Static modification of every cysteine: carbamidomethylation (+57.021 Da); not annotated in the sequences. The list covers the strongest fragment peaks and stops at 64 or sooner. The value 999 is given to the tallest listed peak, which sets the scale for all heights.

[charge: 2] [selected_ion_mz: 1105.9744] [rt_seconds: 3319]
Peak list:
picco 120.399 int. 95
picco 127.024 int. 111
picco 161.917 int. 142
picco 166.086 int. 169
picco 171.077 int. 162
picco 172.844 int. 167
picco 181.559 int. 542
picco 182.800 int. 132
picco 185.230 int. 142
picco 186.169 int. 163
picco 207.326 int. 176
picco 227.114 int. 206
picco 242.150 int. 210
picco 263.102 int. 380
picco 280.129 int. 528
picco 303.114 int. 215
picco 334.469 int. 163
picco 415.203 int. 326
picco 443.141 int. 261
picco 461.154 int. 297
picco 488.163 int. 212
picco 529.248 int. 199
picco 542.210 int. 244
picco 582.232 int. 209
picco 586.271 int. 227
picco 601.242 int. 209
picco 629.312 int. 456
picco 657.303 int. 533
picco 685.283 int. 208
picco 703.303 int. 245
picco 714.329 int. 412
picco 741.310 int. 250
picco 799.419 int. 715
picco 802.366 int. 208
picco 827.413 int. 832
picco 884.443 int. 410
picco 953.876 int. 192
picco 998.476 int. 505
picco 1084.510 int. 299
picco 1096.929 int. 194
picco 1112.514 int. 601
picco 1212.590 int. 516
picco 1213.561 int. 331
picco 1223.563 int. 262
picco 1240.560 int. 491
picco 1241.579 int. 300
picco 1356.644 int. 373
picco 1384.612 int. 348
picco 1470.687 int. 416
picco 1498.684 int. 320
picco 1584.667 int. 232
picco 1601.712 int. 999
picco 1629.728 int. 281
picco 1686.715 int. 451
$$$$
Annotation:
ion	m/z
y1	166.09
y2	280.13
y6	582.23
b4	415.20
b6	529.25
b7	586.27
b8	657.30
b9	714.33
b10	827.41
b11	884.44
b12	998.48
b13	1112.51
b14	1240.56
b16	1384.61
b17	1498.68
b18	1629.73
b19	1686.72
y2-NH3	263.10
b14-NH3	1223.56
a8	629.31
a10	799.42
a14	1212.59
a16	1356.64
a17	1470.69
a18	1601.71
internal-AGL	242.15
internal-NMG	303.11
Ranking:
#1 GNSRGGGAGLGNNQGSNMGGGMNF | 0.99
Modifications: none; Chemical formula: C85H135N33O33S2; Calculated mass: 2209.9341 Da; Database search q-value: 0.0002; Source protein: TAR DNA-binding protein 43 (TARDBP, Q13148); Organism: Homo sapiens

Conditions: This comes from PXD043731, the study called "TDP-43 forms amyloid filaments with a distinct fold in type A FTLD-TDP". The origin of the sample is Homo sapiens. The protease used was chymotrypsin. Note that the data were acquired on Orbitrap Eclipse with HCD fragmentation.